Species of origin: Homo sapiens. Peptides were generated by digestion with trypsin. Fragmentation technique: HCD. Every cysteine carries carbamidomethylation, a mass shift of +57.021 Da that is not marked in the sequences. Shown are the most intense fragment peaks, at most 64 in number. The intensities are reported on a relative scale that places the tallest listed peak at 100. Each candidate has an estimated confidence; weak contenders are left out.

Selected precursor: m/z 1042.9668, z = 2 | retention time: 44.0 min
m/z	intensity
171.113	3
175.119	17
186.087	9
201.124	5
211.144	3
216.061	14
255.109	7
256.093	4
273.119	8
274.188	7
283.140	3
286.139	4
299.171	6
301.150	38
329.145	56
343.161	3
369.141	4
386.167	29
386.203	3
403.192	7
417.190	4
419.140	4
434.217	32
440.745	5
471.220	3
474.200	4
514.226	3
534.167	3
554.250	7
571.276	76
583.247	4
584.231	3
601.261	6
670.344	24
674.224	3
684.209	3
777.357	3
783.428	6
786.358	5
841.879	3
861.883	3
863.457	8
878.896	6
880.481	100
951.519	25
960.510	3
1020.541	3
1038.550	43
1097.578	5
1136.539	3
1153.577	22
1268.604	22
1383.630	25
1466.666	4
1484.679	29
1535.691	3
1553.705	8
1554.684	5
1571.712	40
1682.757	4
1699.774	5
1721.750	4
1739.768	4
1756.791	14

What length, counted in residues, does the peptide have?
19 residues long.

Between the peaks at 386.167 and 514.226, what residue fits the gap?
The gap is 128.059, which matches glutamine (Q), residue mass 128.059.

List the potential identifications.
1. [Carbamyl]-GDIGQSTDDDSAPLVHCVR [99%]

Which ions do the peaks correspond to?
  880.481 y7
  571.276 y4
  329.145 b3
  1038.550 y9
  1571.712 y14
  301.150 a3
  434.217 y3
  386.167 b4
  1484.679 y13
  951.519 y8
  1383.630 y12
  670.344 y5
  1268.604 y11
  1153.577 y10
  175.119 y1
  1756.791 y16
  216.061 b2
  186.087 internal GQ
  863.457 y7-NH3
  1553.705 y14-H2O
  273.119 internal GQS
  255.109 internal GQS-H2O
  554.250 y4-NH3
  274.188 y2
  783.428 y6
  878.896 y16^2+
  601.261 b6
  299.171 internal IGQ
  786.358 y14^2+
  1554.684 y14-NH3
  1699.774 y15
  1682.757 y15-NH3
  419.140 internal STDD
  286.139 internal DIG
  1466.666 y13-H2O
  1739.768 y16-NH3
  583.247 b6-H2O
  417.190 y3-NH3
  841.879 y15-NH3^2+
  514.226 b5
  1020.541 y9-H2O
  211.144 internal PL
  777.357 y14-H2O^2+
  386.203 internal IGQS
  584.231 b6-NH3
  171.113 internal IG

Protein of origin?
Huntingtin (HTT, P42858), residues 668 to 686.

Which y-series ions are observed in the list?
y1, y2, y3, y4, y5, y6, y7, y8, y9, y10, y11, y12, y13, y14, y15 and y16.

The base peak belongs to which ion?
m/z 880.481 is assigned as y7, that is, the last 7 residues (PLVHCVR), charge 1+.